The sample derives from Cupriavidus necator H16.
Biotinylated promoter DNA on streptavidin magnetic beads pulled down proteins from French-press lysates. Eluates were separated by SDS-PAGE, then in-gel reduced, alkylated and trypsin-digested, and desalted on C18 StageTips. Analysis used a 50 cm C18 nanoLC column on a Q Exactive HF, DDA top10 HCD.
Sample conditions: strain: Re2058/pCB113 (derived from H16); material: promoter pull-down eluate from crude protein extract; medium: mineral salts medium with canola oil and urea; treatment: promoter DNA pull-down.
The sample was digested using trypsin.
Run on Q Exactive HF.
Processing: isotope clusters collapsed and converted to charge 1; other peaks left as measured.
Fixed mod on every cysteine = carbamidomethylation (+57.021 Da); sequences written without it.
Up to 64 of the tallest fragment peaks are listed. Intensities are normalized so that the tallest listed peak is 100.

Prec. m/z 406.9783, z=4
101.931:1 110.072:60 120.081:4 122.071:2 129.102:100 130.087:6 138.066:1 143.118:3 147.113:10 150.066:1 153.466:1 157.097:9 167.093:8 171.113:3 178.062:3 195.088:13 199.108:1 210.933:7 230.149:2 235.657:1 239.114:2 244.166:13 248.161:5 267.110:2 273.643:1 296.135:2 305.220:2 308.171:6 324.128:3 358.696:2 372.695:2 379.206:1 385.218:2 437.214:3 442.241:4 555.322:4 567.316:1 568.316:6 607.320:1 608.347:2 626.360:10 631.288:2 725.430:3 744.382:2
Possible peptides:
1. GVLGHELGHVALGHTK (0.99)
Modifications: none; Formula: C72H117N23O20
Peak labels: 110.072 = immonium H, 129.102 = a2, 130.087 = y1-17, 143.118 = internal LG-28, 147.113 = y1, 157.097 = b2, 167.093 = internal GH-28, 171.113 = internal LG, 195.088 = internal GH, 230.149 = y2-18, 239.114 = internal HT, 248.161 = y2, 267.110 = internal HE, 296.135 = internal GHT, 308.171 = internal LGH, 324.128 = internal GHE, 379.206 = internal ALGH, 385.218 = y3, 437.214 = internal LGHE, 442.241 = y4, 555.322 = y5, 608.347 = y6-18, 626.360 = y6, 725.430 = y7